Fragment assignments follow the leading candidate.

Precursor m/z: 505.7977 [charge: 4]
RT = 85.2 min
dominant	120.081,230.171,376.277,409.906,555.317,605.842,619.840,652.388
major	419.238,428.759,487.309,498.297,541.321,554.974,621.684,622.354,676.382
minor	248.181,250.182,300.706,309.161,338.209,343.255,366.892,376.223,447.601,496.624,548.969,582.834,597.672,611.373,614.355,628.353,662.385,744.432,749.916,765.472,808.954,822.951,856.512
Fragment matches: immonium F at 120.081 | intact tag at 230.171 | b2++ at 250.182 | b6+++ at 338.209 | b1 at 343.255 | b7+++ at 376.223 | y1 at 376.277 | b8+++ at 419.238 | b5++ at 428.759 | y2-H2O at 487.309 | b6-NH3++ at 498.297 | b11+++ at 548.969 | b7-NH3++ at 555.317 | y7++ at 582.834 | b3-NH3 at 611.373 | b8-NH3++ at 619.840 | b8++ at 628.353 | y3 at 652.388 | b9-NH3++ at 676.382 | b10-NH3++ at 749.916 | y4 at 765.472 | b11++ at 822.951 | b5 at 856.512
Peptide candidates:
1) (tmt)-LRELDRNELFEK(tmt) (0.99)
Modified residues: a TMT 6/10/11-plex tag on the N-terminus and a TMT 6/10/11-plex tag on K12
Calculated monoisotopic mass: 2019.1519 Da
Precursor mass error: +4.9 ppm
Backbone bonds with an ion: 8 of 11
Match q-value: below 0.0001
Observed mass: 2019.162 Da
Order taken from the database: E3-D5, F10-E11

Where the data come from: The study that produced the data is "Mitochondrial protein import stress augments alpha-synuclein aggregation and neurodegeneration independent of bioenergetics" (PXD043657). The specimen is from Mus musculus. Proteins were cut into peptides with trypsin. Source instrument: Orbitrap Fusion Lumos.